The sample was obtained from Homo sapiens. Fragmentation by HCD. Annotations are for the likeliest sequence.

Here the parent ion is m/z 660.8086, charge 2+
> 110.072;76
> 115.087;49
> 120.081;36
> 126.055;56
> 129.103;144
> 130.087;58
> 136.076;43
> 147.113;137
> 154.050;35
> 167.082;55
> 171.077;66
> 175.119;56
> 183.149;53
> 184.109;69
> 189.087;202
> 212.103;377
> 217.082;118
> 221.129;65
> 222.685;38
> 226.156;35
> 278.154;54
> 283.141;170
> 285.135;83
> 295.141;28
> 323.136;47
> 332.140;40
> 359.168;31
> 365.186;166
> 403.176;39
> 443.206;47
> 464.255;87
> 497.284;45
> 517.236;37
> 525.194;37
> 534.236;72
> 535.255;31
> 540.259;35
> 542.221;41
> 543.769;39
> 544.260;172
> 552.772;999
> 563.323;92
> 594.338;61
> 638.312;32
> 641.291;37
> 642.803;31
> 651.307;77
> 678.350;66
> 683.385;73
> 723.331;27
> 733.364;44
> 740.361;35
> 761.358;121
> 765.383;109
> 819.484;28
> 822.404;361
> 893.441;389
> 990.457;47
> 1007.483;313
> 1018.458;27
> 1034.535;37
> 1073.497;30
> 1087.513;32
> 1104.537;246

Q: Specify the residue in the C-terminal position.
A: It is lysine (K).

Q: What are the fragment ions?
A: y1-18 129.10, y1-17 130.09, y1 147.11, internal PN-28 184.11, a2 189.09, internal PN 212.10, b2 217.08, y2 278.15, internal PNA 283.14, y3 365.19, y4 464.26, internal PNAGSD 542.22, y11-18^2+ 543.77, y11-17^2+ 544.26, y11^2+ 552.77, y5 563.32, y6 678.35, y7 765.38, y8 822.40, y9 893.44, y10-17 990.46, y10 1007.48, y11-17 1087.51, y11 1104.54

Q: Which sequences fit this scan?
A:
  SEPNAGSDVVSMK, probability 0.99

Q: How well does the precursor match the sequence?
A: With a calculated m/z of 660.8086, the error comes to -0.1 ppm.

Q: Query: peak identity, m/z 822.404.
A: m/z 822.404: y8, the last 8 residues (GSDVVSMK), charge 1+.

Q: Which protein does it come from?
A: Isovaleryl-CoA dehydrogenase, mitochondrial (IVD, P26440), residues 168 to 180.

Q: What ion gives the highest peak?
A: mz=552.772; ion=y11^2+; description=the last 11 residues (PNAGSDVVSMK), charge 2+